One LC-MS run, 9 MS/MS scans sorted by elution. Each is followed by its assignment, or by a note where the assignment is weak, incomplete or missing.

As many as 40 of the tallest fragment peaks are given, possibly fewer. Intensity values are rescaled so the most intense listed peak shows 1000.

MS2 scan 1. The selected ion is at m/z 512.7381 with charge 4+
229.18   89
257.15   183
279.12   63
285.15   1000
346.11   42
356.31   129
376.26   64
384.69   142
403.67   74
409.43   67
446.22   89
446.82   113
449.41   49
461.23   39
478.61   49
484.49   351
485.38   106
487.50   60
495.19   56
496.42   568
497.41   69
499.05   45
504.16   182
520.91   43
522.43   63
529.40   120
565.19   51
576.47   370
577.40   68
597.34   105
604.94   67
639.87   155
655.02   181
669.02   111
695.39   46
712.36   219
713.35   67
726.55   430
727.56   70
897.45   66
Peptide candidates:
1. RKGN[Deamidated]C[Carbamidomethyl]SSTVC[Carbamidomethyl]GQDLQSHL: high
Monoisotopic mass: 2046.9211 Da
Cleavages seen: 11 of 17
Taxon: Homo sapiens
Ions assigned:
b4++: 229.18
a2: 257.15
b2: 285.15
y3: 356.31
b10+++: 384.69
b8++: 446.82
y8++: 449.41
y4: 484.49
y4 isotope: 485.38
b9++: 496.42
y9++: 529.40
b10++: 576.47
y5: 597.34
b11++: 604.94
b17+++: 639.87
b12++: 669.02
y6-NH3: 695.39
y6: 712.36
y6 isotope: 713.35
b13++: 726.55
y8: 897.45

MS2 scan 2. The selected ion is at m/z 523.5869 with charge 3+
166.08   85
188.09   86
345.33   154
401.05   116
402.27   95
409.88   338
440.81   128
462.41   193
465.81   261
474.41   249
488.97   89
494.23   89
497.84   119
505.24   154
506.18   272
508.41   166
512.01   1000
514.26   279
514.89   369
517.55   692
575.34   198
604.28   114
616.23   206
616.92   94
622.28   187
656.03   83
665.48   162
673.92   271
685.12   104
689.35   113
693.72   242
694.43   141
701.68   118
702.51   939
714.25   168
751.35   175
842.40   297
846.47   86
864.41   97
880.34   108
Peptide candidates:
1. HLPNLNEEQRN[Deamidated]GF: very high
Monoisotopic mass: 1567.7379 Da
Cleavages seen: 9 of 12
Taxon: Staphylococcus aureus
Ions assigned:
y1: 166.08
b6++: 345.33
b7++: 409.88
y7++: 440.81
b4: 462.41
b8++: 474.41
y4: 494.23
y8++: 497.84
precursor-H2O+++: 517.55
b5: 575.34
y5-H2O: 604.28
b10++: 616.23
y5: 622.28
b11++: 673.92
b6: 689.35
b12++: 702.51
y6: 751.35
y7: 880.34

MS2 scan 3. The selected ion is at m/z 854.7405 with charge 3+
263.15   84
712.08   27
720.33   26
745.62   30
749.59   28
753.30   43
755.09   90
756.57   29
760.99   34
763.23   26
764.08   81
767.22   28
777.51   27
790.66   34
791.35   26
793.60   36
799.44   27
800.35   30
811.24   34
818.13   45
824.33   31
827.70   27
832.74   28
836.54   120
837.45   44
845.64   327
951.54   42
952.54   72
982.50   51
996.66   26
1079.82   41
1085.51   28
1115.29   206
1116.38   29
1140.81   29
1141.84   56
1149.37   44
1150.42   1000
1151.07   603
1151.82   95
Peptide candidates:
1. VGQGGARMAETC[Carbamidomethyl]VPVLRC[Carbamidomethyl]NTAAPM[Oxidation]: low
Ions assigned:
y2: 263.15
y7-NH3: 763.23
b21++: 1115.29
b22++: 1150.42

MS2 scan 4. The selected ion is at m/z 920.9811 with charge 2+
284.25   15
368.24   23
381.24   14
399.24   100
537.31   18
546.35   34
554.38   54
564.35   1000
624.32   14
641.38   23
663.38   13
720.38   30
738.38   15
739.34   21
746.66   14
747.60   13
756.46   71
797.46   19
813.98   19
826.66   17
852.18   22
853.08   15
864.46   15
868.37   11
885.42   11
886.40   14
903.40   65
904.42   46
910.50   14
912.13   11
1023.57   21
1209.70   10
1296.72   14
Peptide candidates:
1. ITN[Deamidated]NTSSVIIEETKKY: moderate
2. ITNN[Deamidated]TSSVIIEETKKY: very low
The doubt is over which residue is modified.
Taxon: Homo sapiens
Ions assigned (first sequence):
y13++: 756.46
y6: 797.46
a9: 903.40
y7: 910.50
y8: 1023.57

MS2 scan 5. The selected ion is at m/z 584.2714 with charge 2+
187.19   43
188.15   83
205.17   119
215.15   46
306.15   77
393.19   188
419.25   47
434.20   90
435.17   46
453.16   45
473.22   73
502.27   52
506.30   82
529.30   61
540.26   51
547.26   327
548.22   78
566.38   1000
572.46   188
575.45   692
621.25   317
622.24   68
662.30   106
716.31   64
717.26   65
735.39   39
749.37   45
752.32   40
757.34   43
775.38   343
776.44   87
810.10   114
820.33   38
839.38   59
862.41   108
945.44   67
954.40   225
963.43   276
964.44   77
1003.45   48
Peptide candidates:
1. LM[Oxidation]SAGAN[Deamidated]ISTW: very high
Monoisotopic mass: 1166.5278 Da
Cleavages seen: 7 of 10
Taxon: Homo sapiens
Ions assigned:
y1-H2O: 187.19
y1: 205.17
y2: 306.15
y3: 393.19
b4: 419.25
y4: 506.30
b6-H2O: 529.30
b6: 547.26
b6 isotope: 548.22
precursor-H2O++: 575.45
y5: 621.25
y5 isotope: 622.24
b7: 662.30
y7: 749.37
b8-H2O: 757.34
b8: 775.38
b8 isotope: 776.44
y8: 820.33
b9: 862.41
b10-H2O: 945.44
b10: 963.43
b10 isotope: 964.44

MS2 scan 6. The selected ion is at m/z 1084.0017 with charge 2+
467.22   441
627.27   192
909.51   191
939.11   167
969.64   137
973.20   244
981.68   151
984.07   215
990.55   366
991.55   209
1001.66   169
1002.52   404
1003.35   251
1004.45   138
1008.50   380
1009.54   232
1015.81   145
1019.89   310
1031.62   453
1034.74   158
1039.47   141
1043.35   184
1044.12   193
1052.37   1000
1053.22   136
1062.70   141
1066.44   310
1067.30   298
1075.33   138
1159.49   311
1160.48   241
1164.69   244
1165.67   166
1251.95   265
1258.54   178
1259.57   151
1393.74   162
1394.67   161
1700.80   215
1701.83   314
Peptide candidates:
1. LHSNN[Deamidated]ITKVGVNDFC[Carbamidomethyl]PM[Oxidation]GF: very low
2. LHSN[Deamidated]NITKVGVNDFC[Carbamidomethyl]PM[Oxidation]GF: very low
The doubt is over which residue is modified.
Ions assigned (first sequence):
y4: 467.22
y5: 627.27
b8: 909.51
b17++: 973.20
b9-H2O: 990.55
b18++: 1001.66
y8: 1003.35
y8 isotope: 1004.45
b9: 1008.50
b9 isotope: 1009.54
precursor-H2O++: 1075.33
y10: 1159.49
y10 isotope: 1160.48
b11: 1164.69
b11 isotope: 1165.67
y11: 1258.54
y11 isotope: 1259.57
b13: 1393.74
b13 isotope: 1394.67
b15: 1700.80

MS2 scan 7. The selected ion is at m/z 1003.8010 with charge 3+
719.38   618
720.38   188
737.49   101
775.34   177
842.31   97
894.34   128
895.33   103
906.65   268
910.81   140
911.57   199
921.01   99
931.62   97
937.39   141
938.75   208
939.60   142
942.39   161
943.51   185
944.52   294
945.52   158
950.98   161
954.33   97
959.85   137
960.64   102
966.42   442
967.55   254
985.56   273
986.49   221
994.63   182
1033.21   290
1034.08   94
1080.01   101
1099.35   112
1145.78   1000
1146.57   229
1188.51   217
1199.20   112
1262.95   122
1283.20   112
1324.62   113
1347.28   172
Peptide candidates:
1. HQSPGQAPYPGPQQ[Deamidated]PSYPFPQPPQQSY: very low
2. HQSPGQAPYPGPQ[Deamidated]QPSYPFPQPPQQSY: very low
3. HQSPGQAPYPGPQQPSYPFPQPPQQSY at M+1: very low
Ions assigned (first sequence):
y6: 719.38
y6 isotope: 720.38
b17++: 911.57
y8: 944.52
y8 isotope: 945.52
b18++: 959.85
b9: 966.42
b9 isotope: 967.55
b21++: 1145.78
y10: 1188.51

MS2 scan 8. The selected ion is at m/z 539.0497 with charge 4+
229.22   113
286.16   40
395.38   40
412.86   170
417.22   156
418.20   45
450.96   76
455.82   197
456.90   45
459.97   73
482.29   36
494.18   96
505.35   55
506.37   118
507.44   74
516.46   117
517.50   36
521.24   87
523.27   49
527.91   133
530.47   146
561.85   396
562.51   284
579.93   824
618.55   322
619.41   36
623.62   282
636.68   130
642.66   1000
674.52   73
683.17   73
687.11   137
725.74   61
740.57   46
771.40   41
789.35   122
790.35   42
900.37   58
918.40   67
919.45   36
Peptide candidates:
1. TQRIKIGDPLLEDTRMGPL: very high
Monoisotopic mass: 2152.1674 Da
Cleavages seen: 9 of 18
Taxon: Homo sapiens
Ions assigned:
y2: 229.22
y3: 286.16
y7++: 395.38
b11+++: 412.86
y4: 417.22
y4 isotope: 418.20
b12+++: 455.82
y8++: 459.97
b4-NH3: 482.29
b13+++: 494.18
b9++: 505.35
y9++: 516.46
b14+++: 527.91
b10++: 561.85
b15+++: 579.93
b11++: 618.55
b16+++: 623.62
b12++: 683.17
y7-H2O: 771.40
y7: 789.35
y7 isotope: 790.35
y8-H2O: 900.37
y8: 918.40
y8 isotope: 919.45

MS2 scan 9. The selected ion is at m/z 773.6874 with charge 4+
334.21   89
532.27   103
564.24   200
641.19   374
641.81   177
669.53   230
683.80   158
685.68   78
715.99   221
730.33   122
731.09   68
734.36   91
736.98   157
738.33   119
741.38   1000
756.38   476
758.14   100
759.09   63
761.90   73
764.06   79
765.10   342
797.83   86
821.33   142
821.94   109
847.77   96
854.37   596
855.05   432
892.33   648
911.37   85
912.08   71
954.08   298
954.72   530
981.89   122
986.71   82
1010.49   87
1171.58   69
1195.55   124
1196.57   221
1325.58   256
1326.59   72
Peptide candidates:
1. RTTVEIKIIEGEPNLKVPGN[Deamidated]VTAVLGETL: low
2. RTTVEIKIIEGEPN[Deamidated]LKVPGNVTAVLGETL: very low
The doubt is over which residue is modified.
Ions assigned (first sequence):
y5: 532.27
b17+++: 641.19
b12++: 685.68
b13++: 734.36
y15++: 756.38
b21+++: 764.06
b22+++: 797.83
b23+++: 821.33
b15++: 847.77
b24+++: 854.37
b25+++: 892.33
b27+++: 954.08
y19++: 954.72
y20-H2O++: 1010.49
y12: 1171.58
b22++: 1195.55
y23++: 1196.57

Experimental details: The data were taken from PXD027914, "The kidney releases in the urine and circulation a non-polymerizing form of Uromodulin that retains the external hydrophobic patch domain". The material is from Homo sapiens. Recorded for this sample: method: Orbitrap Fusion Lumos, chymotrypsin digest, CID. Peptides were produced with chymotrypsin as the protease. Ion dissociation was performed by CID. MS2 resolution: low (0.5 m/z tolerance).